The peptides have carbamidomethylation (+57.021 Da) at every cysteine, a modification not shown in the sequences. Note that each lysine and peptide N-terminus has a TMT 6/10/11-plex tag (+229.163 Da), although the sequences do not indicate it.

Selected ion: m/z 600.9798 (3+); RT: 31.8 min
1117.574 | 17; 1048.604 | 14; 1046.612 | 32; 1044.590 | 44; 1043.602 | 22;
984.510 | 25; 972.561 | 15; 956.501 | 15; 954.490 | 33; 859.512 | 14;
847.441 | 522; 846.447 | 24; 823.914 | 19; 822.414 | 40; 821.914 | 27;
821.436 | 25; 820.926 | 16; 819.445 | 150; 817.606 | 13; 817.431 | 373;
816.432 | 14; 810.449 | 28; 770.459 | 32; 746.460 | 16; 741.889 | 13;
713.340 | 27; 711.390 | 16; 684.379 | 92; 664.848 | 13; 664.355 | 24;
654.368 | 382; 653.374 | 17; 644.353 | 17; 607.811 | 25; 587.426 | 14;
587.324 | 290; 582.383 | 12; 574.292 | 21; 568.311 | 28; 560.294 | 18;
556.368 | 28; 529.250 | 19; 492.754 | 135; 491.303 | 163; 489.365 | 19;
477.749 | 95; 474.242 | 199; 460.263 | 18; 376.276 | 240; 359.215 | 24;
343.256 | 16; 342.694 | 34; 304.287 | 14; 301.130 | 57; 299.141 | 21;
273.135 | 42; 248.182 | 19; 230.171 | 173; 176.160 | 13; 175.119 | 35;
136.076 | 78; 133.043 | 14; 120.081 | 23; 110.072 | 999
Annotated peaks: 376.276: y1; 491.303: y2; 654.368: y3; 817.431: y4; 954.490: y5; 477.749: y5^2; 607.811: y7^2; 664.355: y8^2; 359.215: b1; 474.242: b2; 587.324: b3; 684.379: b4; 847.441: b5; 984.510: b6; 492.754: b6^2; 574.292: b7^2; 713.340: b9^2; 819.445: a5; 956.501: a6; 273.135: internal YH-CO; 301.130: internal YH; 110.072: imm(H); 136.076: imm(Y); 230.171: whole tag
Rank 1: EDLPYHYYDK [0.99]
Molecular formula: C79[13C]8H123N15[15N]2O24; Explained intensity: 83%; From protein: ST8 alpha-N-acetyl-neuraminide alpha-2,8-sialyltransferase 3 (St8sia3, G3V8D0); Location: 332-341

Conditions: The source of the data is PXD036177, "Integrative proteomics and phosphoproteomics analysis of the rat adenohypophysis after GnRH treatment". The biological source of the sample is Rattus norvegicus. Experimental condition: material: adenohypophysis; multiplexed conditions: negative control and GnRH (gonadorelin) treated. Protease: trypsin. The instrument in this experiment was Q Exactive HF; ions were fragmented by HCD.